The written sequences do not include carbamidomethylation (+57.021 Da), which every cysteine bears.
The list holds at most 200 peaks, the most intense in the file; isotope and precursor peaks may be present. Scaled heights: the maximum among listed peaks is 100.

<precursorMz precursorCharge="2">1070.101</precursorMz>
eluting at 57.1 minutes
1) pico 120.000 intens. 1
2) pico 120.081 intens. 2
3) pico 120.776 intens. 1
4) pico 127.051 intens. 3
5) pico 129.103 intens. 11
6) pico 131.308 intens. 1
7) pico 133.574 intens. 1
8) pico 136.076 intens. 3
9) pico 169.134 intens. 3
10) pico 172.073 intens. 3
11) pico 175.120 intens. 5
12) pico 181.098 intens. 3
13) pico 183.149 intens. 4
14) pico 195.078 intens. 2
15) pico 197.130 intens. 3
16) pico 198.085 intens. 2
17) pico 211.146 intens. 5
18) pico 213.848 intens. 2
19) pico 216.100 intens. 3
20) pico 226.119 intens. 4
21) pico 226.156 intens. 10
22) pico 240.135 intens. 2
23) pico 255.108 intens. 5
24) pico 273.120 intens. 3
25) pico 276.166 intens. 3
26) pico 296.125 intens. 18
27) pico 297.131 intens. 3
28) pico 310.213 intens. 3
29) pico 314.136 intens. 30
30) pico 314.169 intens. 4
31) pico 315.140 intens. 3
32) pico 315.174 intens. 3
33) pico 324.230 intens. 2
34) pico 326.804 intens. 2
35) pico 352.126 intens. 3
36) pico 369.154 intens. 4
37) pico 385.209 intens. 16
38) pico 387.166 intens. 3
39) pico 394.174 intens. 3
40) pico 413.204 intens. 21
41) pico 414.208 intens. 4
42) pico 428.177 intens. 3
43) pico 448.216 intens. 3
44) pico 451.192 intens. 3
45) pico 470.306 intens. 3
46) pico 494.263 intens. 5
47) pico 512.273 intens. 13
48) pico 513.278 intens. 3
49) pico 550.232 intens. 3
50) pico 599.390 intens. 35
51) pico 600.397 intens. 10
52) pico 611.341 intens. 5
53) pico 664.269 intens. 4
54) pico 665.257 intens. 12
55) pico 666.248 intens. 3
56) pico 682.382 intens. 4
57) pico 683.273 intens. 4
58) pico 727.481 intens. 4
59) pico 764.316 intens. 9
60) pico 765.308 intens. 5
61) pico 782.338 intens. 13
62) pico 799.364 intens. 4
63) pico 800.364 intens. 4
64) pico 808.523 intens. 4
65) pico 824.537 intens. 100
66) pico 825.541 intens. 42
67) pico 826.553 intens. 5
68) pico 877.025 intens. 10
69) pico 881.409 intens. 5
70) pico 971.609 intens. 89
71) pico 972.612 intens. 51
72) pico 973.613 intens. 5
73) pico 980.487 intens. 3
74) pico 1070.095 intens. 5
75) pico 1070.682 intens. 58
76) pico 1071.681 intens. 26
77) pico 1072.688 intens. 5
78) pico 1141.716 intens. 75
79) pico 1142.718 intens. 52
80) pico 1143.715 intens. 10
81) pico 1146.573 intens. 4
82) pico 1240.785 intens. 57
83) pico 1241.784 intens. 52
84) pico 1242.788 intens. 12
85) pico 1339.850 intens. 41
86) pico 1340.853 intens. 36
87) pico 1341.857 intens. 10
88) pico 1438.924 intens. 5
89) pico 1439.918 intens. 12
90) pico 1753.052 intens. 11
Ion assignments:
| m/z | ion |
|---|---|
| 120.08 | imm(F) |
| 172.07 | b2 |
| 175.12 | y1 |
| 183.15 | internal-PL-CO |
| 211.15 | internal-PL |
| 216.10 | internal-NT |
| 226.16 | internal-PK |
| 255.11 | b3-H2O |
| 273.12 | b3 |
| 276.17 | y2 |
| 296.13 | internal-PTD-H2O |
| 297.13 | internal-PTD-H2O iso1 |
| 314.14 | internal-PTD |
| 315.14 | internal-PTD iso1 |
| 324.23 | internal-PLI |
| 369.15 | b4-H2O |
| 387.17 | b4 |
| 413.20 | internal-PTDV |
| 414.21 | internal-PTDV iso1 |
| 428.18 | internal-NPTD |
| 512.27 | internal-PTDVV |
| 513.28 | internal-PTDVV iso1 |
| 599.39 | y5 |
| 600.40 | y5 iso1 |
| 611.34 | internal-PTDVVV |
| 683.27 | b7-NH3 |
| 727.48 | y6 |
| 782.34 | b8-NH3 |
| 799.36 | b8 |
| 800.36 | b8 iso1 |
| 824.54 | y7 |
| 825.54 | y7 iso1 |
| 881.41 | b9-NH3 |
| 971.61 | y8 |
| 972.61 | y8 iso1 |
| 973.61 | y8 iso2 |
| 1141.72 | y10 |
| 1142.72 | y10 iso1 |
| 1143.72 | y10 iso2 |
| 1240.79 | y11 |
| 1241.78 | y11 iso1 |
| 1242.79 | y11 iso2 |
| 1339.85 | y12 |
| 1340.85 | y12 iso1 |
| 1341.86 | y12 iso2 |
| 1438.92 | y13 |
| 1439.92 | y13 iso1 |
Top hit: GNTNPTDVVVAVFPKPLITR at M+1
Confidence: probable, 90%
Mods: none
Formula: C97H160N26O28
Calculated mass: 2137.1895 Da
Intensity explained: 77%
Protein's organism: Homo sapiens
Neutral mass: 2138.187 Da (M+1 peak)

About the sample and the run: The sample was sourced from Homo sapiens. Fragmented by HCD.